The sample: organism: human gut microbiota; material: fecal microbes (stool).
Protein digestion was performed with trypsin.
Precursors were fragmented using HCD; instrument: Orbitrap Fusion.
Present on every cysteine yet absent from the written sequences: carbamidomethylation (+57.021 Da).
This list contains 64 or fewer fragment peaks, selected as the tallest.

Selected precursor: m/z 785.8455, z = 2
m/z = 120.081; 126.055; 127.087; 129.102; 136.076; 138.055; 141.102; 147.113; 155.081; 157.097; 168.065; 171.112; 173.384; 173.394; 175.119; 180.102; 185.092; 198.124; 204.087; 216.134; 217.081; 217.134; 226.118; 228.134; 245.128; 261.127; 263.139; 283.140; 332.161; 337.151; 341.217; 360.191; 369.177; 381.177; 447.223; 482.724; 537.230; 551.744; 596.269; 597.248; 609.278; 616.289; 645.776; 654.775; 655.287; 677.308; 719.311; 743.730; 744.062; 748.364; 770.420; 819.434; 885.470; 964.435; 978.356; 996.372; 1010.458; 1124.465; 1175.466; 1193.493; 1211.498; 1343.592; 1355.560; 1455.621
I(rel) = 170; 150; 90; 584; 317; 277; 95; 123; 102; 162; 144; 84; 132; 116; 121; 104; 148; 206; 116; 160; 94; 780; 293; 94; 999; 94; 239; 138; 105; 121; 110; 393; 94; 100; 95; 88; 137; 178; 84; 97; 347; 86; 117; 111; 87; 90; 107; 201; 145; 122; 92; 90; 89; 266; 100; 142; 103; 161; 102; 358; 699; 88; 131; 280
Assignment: KSPGGGTYSECSPFP, secure
Modified residues: only the fixed ones
Calculated mass: 1569.6770 Da
Precursor mass error: -0.3 ppm
Intensity explained: 44%
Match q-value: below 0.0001
Fragment ions: 245.128 y2-H2O; 1211.498 b12; 360.191 y3; 1193.493 b12-H2O; 136.076 imm. Y; 1455.621 b14; 964.435 b10; 263.139 y2; 198.124 b2-H2O; 120.081 imm. F; 1124.465 b11; 216.134 b2; 1355.560 y13; 748.364 b8; 645.776 b13-H2O++; 654.775 b13++; 719.311 b14-H2O++; 332.161 int(SPF); 597.248 b12-H2O++; 447.223 y4; 482.724 b10++